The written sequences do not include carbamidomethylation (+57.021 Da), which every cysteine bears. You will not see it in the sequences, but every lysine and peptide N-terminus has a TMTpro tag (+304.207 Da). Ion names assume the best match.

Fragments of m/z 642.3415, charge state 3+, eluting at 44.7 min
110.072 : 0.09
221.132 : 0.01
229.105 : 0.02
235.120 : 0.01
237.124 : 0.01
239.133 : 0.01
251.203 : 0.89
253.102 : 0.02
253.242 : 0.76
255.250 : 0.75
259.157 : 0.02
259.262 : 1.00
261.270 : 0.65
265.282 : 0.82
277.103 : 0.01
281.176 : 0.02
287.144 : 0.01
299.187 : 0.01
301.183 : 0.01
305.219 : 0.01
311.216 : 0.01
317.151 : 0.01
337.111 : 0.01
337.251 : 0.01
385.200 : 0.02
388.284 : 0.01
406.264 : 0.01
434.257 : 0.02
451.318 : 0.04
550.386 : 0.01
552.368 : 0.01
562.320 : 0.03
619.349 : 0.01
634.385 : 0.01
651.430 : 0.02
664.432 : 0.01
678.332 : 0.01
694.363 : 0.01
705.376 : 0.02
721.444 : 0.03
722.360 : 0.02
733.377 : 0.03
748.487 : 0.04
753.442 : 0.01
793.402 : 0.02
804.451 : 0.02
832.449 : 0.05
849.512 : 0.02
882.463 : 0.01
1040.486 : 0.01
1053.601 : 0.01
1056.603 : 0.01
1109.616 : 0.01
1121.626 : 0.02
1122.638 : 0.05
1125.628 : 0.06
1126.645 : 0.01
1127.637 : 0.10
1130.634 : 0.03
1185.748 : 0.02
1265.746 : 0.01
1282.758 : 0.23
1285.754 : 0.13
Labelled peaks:
- 451.318: y1
- 552.368: y2
- 651.430: y3
- 748.487: y4
- 722.360: b4
- 793.402: b5
- 678.332: b10-H2O++
- 694.363: a4
- 110.072: immonium H
ID: DNSTACSHPVTK
Confidence: fairly confident
Also possible: none
Modified residues: only the fixed ones; Calculated monoisotopic mass: 1923.9970 Da; Mass error: +3.0 ppm; Share of listed intensity explained: 4%; Bonds covered: 6 of 11; Precursor neutral mass: 1924.003 Da; Order not shown by the fragments: D1-T4, C6-H8

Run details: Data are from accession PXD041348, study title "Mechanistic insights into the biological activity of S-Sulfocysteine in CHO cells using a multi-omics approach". This one is from Cricetulus griseus. Experimental condition: run type: fraction series; strain: CHO-K1 GS; material: cells; extract: tryptic peptides, high pH reversed-phase fraction; fraction: fraction 2. The digesting enzyme was trypsin. Spectrometer: timsTOF Pro.